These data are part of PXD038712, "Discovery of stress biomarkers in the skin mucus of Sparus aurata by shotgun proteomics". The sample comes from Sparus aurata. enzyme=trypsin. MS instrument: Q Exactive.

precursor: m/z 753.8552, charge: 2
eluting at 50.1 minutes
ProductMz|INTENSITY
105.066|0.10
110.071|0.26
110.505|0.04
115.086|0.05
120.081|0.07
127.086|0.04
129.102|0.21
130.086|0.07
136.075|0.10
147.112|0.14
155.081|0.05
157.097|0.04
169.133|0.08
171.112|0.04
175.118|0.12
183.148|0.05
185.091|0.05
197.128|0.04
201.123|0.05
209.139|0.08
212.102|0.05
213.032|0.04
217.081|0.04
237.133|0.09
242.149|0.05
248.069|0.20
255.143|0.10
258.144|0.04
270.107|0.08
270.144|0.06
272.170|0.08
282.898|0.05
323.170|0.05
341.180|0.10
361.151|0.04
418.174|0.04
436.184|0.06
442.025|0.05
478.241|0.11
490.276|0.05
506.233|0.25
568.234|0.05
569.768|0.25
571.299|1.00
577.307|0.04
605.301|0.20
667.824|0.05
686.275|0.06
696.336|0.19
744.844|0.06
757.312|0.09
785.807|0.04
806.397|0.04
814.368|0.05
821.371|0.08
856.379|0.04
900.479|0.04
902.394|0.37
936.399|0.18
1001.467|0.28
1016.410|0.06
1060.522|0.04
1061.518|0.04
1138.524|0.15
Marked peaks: {"175.12": "y1", "272.17": "y2", "571.30": "y5", "902.39": "y8", "1001.47": "y9", "1138.52": "y10", "569.77": "y10++", "667.82": "y12++", "696.34": "y13++", "270.11": "b3", "506.23": "b5", "605.30": "b6", "821.37": "b8", "936.40": "b9", "255.14": "y2-NH3", "478.24": "a5", "577.31": "a6", "744.84": "parent-H2O++", "127.09": "GP-CO internal", "155.08": "GP internal", "169.13": "PV-CO internal", "197.13": "PV internal", "209.14": "VH-CO internal", "217.08": "SE internal", "237.13": "VH internal", "110.07": "Imm-H"}
Match: DGPVHVSEDPMAPR
Certainty: almost certain, 99%
Modifications: none; Formula: C63H99N19O22S; Calculated monoisotopic mass: 1505.6933 Da; Precursor mass error: +1.7 ppm; Share of listed intensity explained: 64%; Cleavages seen: 10 of 13; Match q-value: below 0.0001; Protein match: Ubiquitin carboxyl-terminal hydrolase (USP10, A0A671XR58); Protein positions: 451-464; Observed mass: 1505.696 Da; Order not fixed by the main ion series: S7-E8, P10-A12